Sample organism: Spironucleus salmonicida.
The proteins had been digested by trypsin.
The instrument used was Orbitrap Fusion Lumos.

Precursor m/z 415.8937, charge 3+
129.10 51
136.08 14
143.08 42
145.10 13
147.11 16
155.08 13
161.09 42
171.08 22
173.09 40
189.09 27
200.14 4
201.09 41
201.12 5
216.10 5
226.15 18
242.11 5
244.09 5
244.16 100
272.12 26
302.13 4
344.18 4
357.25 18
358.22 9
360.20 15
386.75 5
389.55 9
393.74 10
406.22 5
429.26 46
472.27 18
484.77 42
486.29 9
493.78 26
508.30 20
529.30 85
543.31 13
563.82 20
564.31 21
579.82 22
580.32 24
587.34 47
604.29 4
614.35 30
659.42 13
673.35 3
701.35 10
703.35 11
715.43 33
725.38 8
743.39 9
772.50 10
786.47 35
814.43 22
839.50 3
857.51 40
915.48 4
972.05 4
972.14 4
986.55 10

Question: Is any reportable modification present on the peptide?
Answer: None.

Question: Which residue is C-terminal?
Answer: Lysine (K).

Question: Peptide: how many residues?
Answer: Number of residues: 12.

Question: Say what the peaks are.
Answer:
y1	147.11
y2	244.16
y3	357.25
y4	486.29
y5	587.34
y6	715.43
y6²⁺	358.22
y7	786.47
y7²⁺	393.74
y8	857.51
y8²⁺	429.26
y9	986.55
y9²⁺	493.78
y10²⁺	529.30
y11²⁺	579.82
b2	189.09
y1-H2O	129.10
y2-H2O	226.15
y8-H2O	839.50
y9-H2O²⁺	484.77
b2-H2O	171.08
b3-H2O	242.11
a2	161.09
int(AA)	143.08
int(TA-CO)	145.10
int(TA-H2O)	155.08
int(TA)	173.09
int(AK)	200.14
int(AE)	201.09
int(AEA)	272.12
int(TAE)	302.13
int(TEL)	344.18
int(KTEL)	472.27
y11²⁺ 13C	580.32

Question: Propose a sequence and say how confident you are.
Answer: STAEAAKTELPK, 99%

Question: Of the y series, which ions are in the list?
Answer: y1, y2, y3, y4, y5, y6, y7, y8, y9, y10 and y11.